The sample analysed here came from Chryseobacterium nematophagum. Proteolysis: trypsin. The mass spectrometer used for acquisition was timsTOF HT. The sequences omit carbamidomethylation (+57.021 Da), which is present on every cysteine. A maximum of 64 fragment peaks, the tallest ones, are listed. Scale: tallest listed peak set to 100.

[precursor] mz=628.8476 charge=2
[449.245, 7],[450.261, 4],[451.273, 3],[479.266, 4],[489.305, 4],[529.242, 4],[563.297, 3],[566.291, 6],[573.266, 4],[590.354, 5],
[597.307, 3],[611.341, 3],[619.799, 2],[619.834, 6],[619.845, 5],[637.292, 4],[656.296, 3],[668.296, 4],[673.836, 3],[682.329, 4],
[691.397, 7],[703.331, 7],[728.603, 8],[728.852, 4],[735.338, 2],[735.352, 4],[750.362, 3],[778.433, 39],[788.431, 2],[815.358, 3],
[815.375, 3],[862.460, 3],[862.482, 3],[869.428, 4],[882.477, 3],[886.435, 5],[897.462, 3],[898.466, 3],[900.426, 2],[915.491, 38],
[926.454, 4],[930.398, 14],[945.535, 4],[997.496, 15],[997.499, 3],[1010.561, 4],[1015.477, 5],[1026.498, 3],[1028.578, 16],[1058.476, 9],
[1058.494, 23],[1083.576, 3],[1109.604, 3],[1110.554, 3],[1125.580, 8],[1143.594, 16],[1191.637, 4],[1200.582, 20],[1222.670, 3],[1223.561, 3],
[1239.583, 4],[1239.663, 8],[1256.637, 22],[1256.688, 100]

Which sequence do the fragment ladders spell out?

Given a precursor m/z of 628.8476 and a charge of 2+, the neutral mass equals 1255.681 Da.

y series, read from the C-terminus, starting from water plus a proton (19.018):
y 489.305: +470.287 = residues left unassigned
y 590.354: +101.049 = T
y 691.397: +101.043 = T
y 778.433: +87.036 = S
y 915.491: +137.058 = H
y 1028.578: +113.087 = L/I
y 1143.594: +115.016 = D
Last y ion to whole peptide (MH+): 113.09 = L/I

In the b series, reading runs from the N-terminus and begins at a proton (1.007):
b 479.266: +478.259 = residues left unassigned
b 566.291: +87.025 = S
b 869.428: +303.137 = a gap, perhaps M(+15.99) + R
b 926.454: +57.026 = G
b 997.496: +71.042 = A
From the last b ion to the whole peptide (MH+ - H2O): 241.18 = a gap, perhaps K + L/I

Given the precursor mass, the b ion at 869.428 and the y ion at 489.305 break bonds that are 101.04 apart: T

Putting the steps together: LDLHSTTTGA[gap 241.18]. This is not a full sequence. Each L may be isoleucine.

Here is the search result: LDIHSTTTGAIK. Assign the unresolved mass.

The gap of 241.18 is IK, calculated 241.179.
Total: 1255.677 Da calculated, 1255.681 Da from the precursor.

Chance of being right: 0.99
Interpreted peaks: 449.245 (y9-H2O(2+)), 479.266 (b4), 489.305 (y5), 563.297 (y11-H2O(2+)), 566.291 (b5), 590.354 (y6), 619.845 (p-H2O(2+)), 691.397 (y7), 778.433 (y8), 869.428 (b8), 897.462 (y9-H2O), 898.466 (y9-NH3), 915.491 (y9), 926.454 (b9), 997.496 (b10), 1010.561 (y10-H2O), 1028.578 (y10), 1125.580 (y11-H2O), 1143.594 (y11), 1256.688 (p)